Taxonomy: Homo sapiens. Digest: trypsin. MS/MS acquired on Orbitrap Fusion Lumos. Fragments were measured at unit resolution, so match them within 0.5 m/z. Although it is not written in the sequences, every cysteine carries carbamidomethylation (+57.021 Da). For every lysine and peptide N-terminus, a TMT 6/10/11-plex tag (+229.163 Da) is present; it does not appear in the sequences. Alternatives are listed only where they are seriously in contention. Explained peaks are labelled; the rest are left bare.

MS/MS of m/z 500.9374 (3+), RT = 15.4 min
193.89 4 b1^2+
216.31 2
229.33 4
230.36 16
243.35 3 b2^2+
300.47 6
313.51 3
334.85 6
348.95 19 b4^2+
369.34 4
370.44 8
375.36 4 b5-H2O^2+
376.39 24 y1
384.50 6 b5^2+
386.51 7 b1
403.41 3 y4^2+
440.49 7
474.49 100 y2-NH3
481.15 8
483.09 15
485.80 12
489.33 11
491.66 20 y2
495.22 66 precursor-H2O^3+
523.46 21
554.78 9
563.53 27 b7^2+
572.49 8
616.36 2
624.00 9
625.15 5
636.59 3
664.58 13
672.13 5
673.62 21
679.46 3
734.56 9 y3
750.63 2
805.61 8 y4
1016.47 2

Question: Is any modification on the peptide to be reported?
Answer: Yes, modified as follows: phosphorylation on Y6.

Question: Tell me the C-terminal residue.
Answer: Lysine, symbol K.

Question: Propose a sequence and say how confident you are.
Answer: RVPNAY[Phospho]DK
Probability: 0.99